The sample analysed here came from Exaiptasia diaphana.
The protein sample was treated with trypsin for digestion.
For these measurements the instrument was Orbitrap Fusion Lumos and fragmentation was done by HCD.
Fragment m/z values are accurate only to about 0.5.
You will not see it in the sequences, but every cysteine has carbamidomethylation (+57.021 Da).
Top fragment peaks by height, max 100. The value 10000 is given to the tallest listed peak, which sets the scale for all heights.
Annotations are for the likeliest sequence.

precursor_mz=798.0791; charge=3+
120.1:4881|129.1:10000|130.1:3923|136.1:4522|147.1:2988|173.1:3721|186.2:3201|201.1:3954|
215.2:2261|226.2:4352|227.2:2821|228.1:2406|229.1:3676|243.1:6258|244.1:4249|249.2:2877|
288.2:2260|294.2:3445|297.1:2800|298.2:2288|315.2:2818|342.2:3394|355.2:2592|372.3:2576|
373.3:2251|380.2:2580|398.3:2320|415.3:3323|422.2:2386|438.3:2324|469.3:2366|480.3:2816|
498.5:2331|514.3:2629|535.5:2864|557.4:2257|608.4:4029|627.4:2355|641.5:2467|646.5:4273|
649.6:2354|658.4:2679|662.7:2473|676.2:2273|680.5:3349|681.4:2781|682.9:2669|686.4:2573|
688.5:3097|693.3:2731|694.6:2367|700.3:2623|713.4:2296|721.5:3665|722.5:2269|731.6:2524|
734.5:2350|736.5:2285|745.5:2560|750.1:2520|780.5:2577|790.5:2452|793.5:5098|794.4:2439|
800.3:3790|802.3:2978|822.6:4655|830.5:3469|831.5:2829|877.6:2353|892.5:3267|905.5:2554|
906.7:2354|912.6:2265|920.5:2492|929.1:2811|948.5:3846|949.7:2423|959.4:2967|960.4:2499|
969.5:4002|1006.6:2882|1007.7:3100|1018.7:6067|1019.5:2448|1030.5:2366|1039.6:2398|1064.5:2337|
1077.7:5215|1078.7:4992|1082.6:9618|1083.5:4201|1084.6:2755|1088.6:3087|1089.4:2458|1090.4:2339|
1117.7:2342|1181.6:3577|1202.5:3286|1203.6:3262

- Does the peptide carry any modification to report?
  No reportable modification.

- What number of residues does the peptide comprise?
  21 amino acid residues.

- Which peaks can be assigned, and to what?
  147.1 y1, 438.3 y3, 680.5 y5, 793.5 y6, 892.5 y7, 1006.6 y8, 1077.7 y9, 1039.6 y18^2+, 315.2 b3, 830.5 b8, 959.4 b9, 480.3 b9^2+, 1088.6 b10, 1202.5 b11, 658.4 b12^2+, 800.3 b15^2+, 129.1 y1-H2O, 297.1 b3-H2O, 469.3 b5-H2O, 713.4 b7-H2O, 912.6 b17-H2O^2+, 136.1 imm. Y, 794.4 y6 M+1, 1089.4 b10 M+1

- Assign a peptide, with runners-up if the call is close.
  DKATADEVEENLANVLELYKK
Posterior probability: 99%

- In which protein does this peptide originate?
  Uncharacterized protein (A0A913YW04), residues 82 to 102.

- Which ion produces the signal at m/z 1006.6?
  m/z 1006.6 is identified as y8, representing the last 8 residues (NVLELYKK), charge 1+.

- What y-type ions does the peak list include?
  y1, y3, y5, y6, y7, y8, y9 and y18.